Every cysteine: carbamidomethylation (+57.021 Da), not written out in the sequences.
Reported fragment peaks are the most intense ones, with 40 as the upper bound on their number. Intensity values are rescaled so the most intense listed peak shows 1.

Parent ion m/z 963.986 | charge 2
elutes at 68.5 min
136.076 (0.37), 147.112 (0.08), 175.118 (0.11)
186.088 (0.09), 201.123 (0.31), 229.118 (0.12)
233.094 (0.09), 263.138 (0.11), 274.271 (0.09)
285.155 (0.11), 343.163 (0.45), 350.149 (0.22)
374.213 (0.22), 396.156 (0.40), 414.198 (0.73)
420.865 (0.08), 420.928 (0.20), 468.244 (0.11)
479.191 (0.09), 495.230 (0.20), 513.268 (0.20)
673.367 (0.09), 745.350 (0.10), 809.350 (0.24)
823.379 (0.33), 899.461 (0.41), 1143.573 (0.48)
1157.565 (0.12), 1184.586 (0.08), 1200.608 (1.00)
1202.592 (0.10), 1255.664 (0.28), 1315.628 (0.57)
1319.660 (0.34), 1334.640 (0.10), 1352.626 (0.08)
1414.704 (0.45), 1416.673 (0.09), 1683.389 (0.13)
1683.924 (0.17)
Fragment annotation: y1 175.118 | y3 374.213 | y6 673.367 | y8 899.461 | y10 1143.573 | y11 1200.608 | y12 1315.628 | y13 1414.704 | b2 229.118 | b3 343.163 | b4 414.198 | b5 513.268 | a2 201.123 | NA internal 186.088 | NAV internal 285.155
Top candidate: DLNAVVDGPFPEALDQAR [0.99]
Explained intensity: 56% | Cleavages seen: 11 of 17 | Protein match: LD38433p (Dmel\CG5112, Q9VBQ5) | Organism: Drosophila melanogaster | Measured neutral mass: 1925.957 Da | Residues the ladder does not order: D1-L2, P9-F10, P11-E12, A13-D15, Q16-A17

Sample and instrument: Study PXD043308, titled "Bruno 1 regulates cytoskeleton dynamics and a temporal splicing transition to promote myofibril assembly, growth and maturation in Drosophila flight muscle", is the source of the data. Taxonomy: Drosophila melanogaster. Sample details: material: flight muscle. Enzyme used for proteolysis: trypsin. Instrument = Q Exactive HF; fragmentation = HCD.